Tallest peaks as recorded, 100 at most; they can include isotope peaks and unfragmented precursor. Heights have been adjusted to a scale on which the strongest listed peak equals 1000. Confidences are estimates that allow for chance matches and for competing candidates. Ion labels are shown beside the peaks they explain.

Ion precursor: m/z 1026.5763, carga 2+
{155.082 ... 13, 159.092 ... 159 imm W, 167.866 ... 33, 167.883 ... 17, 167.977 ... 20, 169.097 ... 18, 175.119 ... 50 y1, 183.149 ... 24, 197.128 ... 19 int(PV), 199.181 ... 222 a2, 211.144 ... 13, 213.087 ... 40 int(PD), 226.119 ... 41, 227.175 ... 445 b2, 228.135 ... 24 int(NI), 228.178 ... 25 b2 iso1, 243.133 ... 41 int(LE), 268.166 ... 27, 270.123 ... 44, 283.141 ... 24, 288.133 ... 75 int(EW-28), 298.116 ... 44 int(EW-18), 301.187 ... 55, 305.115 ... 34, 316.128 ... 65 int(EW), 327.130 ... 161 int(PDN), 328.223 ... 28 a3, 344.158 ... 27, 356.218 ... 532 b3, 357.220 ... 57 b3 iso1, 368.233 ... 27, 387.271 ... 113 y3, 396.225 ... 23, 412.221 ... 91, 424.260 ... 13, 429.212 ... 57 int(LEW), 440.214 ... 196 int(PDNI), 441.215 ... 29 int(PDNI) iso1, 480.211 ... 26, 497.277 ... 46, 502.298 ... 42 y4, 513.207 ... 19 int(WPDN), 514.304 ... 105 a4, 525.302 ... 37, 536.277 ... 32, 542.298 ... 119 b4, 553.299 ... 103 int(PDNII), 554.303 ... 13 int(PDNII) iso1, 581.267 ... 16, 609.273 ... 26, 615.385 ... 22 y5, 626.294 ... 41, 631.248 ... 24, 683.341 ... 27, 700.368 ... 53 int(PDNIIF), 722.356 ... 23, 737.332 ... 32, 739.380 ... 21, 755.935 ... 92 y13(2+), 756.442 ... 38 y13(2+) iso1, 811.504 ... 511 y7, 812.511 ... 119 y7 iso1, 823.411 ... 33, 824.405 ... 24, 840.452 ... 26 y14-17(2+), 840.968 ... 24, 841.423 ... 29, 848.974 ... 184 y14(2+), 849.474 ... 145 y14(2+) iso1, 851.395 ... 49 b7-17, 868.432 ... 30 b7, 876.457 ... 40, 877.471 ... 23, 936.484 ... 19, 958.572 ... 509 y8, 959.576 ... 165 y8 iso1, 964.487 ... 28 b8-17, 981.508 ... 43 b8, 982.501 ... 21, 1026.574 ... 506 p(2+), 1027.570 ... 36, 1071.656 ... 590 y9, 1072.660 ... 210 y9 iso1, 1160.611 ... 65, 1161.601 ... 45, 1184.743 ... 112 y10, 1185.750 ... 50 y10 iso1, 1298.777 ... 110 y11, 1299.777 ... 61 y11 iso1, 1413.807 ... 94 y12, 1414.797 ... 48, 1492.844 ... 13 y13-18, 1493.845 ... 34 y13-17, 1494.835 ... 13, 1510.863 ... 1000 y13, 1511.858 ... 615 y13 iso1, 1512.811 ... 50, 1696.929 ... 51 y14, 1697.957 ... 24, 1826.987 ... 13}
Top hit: LLEWPDNIIFPVLDVIR
How sure: 99%
Chemical formula: C99H154N22O25 | Monoisotopic mass: 2051.1455 Da | Share of listed intensity explained: 85% | Bond coverage: 13 of 16 | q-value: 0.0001 | Protein: Phospholipase A-2-activating protein (PSYICH_LOCUS15306, A0A9P0DDT2) | Organism: Psylliodes chrysocephalus | Observed mass: 2051.138 Da | Residues whose order the peaks leave open: P11-V12, V15-I16

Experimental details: The sample was sourced from Psylliodes chrysocephalus. Sample conditions: material: whole body, adult females (pool of 4). The protein sample was treated with trypsin for digestion. Instrument and fragmentation method: Q Exactive, HCD.